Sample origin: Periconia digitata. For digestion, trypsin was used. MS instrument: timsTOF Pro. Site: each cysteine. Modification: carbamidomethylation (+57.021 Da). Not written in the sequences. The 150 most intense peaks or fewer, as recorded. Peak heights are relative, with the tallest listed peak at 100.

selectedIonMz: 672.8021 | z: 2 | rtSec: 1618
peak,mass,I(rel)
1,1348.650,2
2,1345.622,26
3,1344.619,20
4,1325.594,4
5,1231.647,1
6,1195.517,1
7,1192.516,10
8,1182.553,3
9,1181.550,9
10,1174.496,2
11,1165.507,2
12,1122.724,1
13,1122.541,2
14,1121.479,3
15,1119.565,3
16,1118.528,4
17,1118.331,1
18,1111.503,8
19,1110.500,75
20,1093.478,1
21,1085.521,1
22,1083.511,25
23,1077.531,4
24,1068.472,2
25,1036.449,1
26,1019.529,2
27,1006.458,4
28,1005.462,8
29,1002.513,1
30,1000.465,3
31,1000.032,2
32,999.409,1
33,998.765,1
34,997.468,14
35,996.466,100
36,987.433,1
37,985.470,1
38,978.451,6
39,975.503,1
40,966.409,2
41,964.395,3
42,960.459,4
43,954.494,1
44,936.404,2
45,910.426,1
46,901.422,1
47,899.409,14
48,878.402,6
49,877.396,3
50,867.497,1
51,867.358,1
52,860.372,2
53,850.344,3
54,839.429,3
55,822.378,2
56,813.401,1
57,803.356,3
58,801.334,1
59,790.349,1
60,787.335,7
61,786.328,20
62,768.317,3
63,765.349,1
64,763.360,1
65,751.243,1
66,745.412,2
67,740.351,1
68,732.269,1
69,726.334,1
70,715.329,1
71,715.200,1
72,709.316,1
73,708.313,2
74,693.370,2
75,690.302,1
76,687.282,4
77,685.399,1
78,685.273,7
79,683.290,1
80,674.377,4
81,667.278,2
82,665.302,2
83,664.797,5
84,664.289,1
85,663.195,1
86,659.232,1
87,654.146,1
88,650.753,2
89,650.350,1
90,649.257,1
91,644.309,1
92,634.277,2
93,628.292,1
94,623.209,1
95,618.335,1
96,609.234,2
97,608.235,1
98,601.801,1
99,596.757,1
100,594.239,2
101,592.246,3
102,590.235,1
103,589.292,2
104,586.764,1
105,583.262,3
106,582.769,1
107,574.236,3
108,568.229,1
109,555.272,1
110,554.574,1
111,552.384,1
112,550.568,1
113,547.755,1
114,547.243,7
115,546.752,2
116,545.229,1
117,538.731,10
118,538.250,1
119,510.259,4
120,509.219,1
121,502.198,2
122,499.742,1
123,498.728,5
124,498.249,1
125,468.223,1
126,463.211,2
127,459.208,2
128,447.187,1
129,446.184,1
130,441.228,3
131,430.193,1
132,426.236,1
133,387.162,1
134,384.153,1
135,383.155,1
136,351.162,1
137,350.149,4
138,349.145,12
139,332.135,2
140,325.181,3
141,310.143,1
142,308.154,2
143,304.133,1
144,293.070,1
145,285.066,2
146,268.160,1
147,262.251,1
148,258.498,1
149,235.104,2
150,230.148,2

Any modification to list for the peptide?
No, none.

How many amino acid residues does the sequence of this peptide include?
Residue count: 11.

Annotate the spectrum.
{"996.466": "y8+", "1110.500": "y9+", "786.328": "y6+", "997.468": "y8+ isotope", "899.409": "y7+", "349.145": "b3+", "1181.550": "y10+", "1111.503": "y9+ isotope", "787.335": "y6+ isotope", "547.243": "y9-NH3++", "685.273": "y5+", "978.451": "y8-H2O+", "498.728": "y8++", "350.149": "b3+ isotope", "1182.553": "y10+ isotope", "325.181": "internal NPL", "768.317": "y6-H2O+", "441.228": "internal PLTE", "235.104": "b2+", "667.278": "y5-H2O+", "546.752": "y9-H2O++", "582.769": "y10-NH3++", "1093.478": "y9-NH3+", "664.289": "parent-NH3++"}

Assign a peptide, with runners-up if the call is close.
YANPLTEDMYK (99%)

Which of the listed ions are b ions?
b2 and b3.